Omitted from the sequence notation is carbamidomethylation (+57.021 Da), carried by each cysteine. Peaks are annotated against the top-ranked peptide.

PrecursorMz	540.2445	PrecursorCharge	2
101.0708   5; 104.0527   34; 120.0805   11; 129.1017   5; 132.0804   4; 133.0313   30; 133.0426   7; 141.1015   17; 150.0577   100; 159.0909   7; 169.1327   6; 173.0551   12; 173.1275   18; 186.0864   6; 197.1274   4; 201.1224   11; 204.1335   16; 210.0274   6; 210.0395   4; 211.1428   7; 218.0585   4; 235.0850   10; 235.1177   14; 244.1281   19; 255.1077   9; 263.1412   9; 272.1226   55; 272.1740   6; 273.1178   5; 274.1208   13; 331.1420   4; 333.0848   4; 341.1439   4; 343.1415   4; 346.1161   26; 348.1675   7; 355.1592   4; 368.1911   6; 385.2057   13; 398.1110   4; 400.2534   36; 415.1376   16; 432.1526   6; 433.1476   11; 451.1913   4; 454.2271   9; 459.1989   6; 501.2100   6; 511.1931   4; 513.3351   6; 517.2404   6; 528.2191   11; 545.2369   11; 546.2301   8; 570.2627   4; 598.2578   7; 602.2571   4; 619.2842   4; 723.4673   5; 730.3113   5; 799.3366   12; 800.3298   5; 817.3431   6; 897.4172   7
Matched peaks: 150.06 = y1+ +M, 263.14 = y2+ +L, 173.06 = b2+ +DG, 272.12 = b3+ +V, 385.21 = b4+ +L, 545.24 = b5+ +C, 602.26 = b6+ +G, 730.31 = b7+ +Q, 817.34 = b8+ +S, 517.24 = y5-H2O+, 799.34 = b8-H2O+, 244.13 = a3+, 255.11 = int GQS-H2O, 273.12 = int GQS, 331.14 = int LCG, 346.12 = int CGQ, 433.15 = int CGQS, 459.20 = int LCGQ, 101.07 = imm Q, 104.05 = imm M, 133.04 = imm C(cam)
Top candidate: DGVLCGQSLM (confidence 0.99)
Modified residues: only the fixed ones
Mass error: -4.0 ppm
Cleavage: one end was not made by the enzyme

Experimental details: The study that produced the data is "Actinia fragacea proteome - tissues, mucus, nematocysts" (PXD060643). The sample was obtained from Actinia fragacea. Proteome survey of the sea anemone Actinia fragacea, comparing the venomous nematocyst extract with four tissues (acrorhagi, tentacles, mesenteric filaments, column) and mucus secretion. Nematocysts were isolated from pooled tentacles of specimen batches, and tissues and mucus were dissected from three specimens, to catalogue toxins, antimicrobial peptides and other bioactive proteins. Sample conditions: extract: SDT buffer protein extract, trypsin digest. Digestion: trypsin. The peptide ions were fragmented by HCD; the mass spectrometer was Q Exactive HF.